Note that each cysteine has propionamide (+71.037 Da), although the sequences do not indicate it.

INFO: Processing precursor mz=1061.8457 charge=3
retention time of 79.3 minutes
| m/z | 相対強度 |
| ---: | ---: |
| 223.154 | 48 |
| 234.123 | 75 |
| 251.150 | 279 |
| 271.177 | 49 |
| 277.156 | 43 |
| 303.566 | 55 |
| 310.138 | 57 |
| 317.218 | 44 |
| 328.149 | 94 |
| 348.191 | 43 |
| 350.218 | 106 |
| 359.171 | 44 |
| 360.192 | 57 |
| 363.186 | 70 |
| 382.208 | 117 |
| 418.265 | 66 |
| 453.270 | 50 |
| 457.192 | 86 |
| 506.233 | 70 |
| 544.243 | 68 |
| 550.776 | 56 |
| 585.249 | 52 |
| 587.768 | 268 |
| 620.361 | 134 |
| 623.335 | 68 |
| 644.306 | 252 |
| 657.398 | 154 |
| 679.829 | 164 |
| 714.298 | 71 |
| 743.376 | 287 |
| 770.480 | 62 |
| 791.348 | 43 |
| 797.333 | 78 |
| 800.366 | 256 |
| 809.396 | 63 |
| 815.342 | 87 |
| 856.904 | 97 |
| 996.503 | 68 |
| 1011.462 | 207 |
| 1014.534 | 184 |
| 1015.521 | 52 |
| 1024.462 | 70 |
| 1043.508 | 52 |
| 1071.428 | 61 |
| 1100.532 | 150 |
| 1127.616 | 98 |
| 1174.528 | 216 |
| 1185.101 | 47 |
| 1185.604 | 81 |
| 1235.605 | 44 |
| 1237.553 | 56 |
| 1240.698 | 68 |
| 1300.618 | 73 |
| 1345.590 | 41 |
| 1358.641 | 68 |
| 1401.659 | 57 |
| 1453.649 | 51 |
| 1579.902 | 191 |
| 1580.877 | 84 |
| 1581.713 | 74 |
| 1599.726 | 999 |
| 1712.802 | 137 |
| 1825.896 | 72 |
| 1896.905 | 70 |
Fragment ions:
363.19	y3
623.34	y5
809.40	y7
1043.51	y9
1100.53	y10
550.78	y10^2
1300.62	y12
1599.73	y15
800.37	y15^2
1712.80	y16
856.90	y16^2
1825.90	y17
1896.91	y18
1185.10	y22^2
1235.61	y23^2
328.15	b3
457.19	b4
585.25	b6
714.30	b7
815.34	b8
1011.46	b10
1174.53	b11
1358.64	b13
1581.71	y15-18
791.35	y15-18^2
996.50	y19-18^2
310.14	b3-18
797.33	b8-18
277.16	internal YL
348.19	internal YLA
360.19	internal PVY
657.40	internal PVYLAL
1185.60	y22^2 M+1
Possible identities:
  SPE[Methyl]EGAETPVYLALLPSDAEGPHGEFISEK: moderate
  PSE[Methyl]EGAETPVYLALLPSDAEGPHGEFISEK: very weak
Two adjacent residues could be the other way round.
Neutral mass: 3182.515 Da

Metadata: The specimen is from Bos taurus. Sample details: strain: German Holstein; material: kidney cortex and medulla; medium: total mixed ration, 15% crude protein. The enzyme used for digestion was trypsin. Recorded on Q Exactive HF.